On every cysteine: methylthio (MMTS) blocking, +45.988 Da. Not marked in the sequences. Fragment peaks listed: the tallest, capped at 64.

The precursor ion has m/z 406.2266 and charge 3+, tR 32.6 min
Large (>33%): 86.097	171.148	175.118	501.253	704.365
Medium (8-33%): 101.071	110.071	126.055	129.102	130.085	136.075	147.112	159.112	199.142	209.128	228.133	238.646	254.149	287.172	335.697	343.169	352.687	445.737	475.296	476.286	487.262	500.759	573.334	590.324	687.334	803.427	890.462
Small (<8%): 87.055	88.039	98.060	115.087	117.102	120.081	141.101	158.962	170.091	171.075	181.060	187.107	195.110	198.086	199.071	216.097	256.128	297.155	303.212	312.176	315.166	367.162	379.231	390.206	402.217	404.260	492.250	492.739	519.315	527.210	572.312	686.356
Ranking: {"VVQSVNDATKR": 0.99}
Theoretical neutral mass: 1215.6571 Da
Precursor mass error: +0.7 ppm
Intensity explained: 58%
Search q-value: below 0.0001
Source protein: Probable serine/threonine-protein kinase HSL1 (HSL1, P34244)
Taxon: Saccharomyces cerevisiae
Order not shown by the fragments: none
Peak assignments: 171.148 a2, 704.365 y6, 175.118 y1, 501.253 y9-NH3(2+), 500.759 y9-H2O(2+), 475.296 y4, 159.112 SV-CO internal, 890.462 y8, 590.324 y5, 803.427 y7, 199.142 b2, 445.737 y8(2+), 101.071 immonium Q, 352.687 y6(2+), 228.133 VQ internal, 687.334 y6-NH3, 404.260 y3, 87.055 immonium N, 198.086 QS-H2O internal, 303.212 y2, 572.312 y5-H2O, 686.356 y6-H2O, 216.097 QS internal, 187.107 SV internal, 402.217 y7(2+), 88.039 immonium D, 297.155 VQS-H2O internal, 315.166 VQS internal

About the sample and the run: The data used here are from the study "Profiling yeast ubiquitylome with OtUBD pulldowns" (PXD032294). The analysed material came from Saccharomyces cerevisiae. The study tests an affinity resin built from a high-affinity ubiquitin-binding domain (OtUBD) for enriching ubiquitylated proteins from budding yeast lysates. One experiment compares OtUBD resin with a control resin under native and denaturing lysis. A second compares OtUBD-enriched ubiquitylomes of wild-type yeast with E3 ligase deletion strains (bre1Δ, pib1Δ) by label-free quantitation. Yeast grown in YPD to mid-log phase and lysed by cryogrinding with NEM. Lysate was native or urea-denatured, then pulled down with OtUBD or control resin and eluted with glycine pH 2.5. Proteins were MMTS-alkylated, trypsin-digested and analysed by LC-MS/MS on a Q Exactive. Sample conditions: material: whole cell lysate, affinity pulldown eluate; medium: YPD; time: mid-exponential phase. The protease here was trypsin. Tandem mass spectra were obtained on Q Exactive.